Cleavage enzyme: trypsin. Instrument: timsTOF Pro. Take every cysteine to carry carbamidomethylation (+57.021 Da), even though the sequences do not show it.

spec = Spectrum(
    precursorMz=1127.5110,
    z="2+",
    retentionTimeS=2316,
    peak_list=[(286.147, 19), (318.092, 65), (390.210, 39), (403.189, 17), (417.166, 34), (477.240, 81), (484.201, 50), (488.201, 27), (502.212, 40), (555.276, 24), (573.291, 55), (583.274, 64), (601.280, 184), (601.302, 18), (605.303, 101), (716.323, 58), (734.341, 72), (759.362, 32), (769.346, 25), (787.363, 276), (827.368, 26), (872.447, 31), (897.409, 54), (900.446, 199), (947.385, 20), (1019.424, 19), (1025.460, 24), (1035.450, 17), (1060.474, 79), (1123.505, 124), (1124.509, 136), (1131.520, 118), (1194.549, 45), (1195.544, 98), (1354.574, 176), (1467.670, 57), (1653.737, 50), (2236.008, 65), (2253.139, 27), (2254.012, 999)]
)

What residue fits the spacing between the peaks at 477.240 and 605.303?
The two peaks differ by 128.063; this matches glutamine (Q), residue mass 128.059.

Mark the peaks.
SDD internal (318.092); y4 (390.210); SDDV internal (417.166); y5 (477.240); b5-H2O (484.201); b5 (502.212); a6 (573.291); b6-H2O (583.274); b6 (601.280); y6 (605.303); y7-H2O (716.323); y7 (734.341); b7-H2O (769.346); b7 (787.363); y14^2+ (827.368); a8 (872.447); y8 (897.409); b8 (900.446); y18^2+ (1035.450); b9 (1060.474); y10 (1123.505); y10 13C (1124.509); b10 (1131.520); y11 (1194.549); y12 (1354.574); y13 (1467.670); y14 (1653.737); p (2254.012)

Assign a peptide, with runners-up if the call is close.
ALSDDVWICAPEYEQSGASR [99%]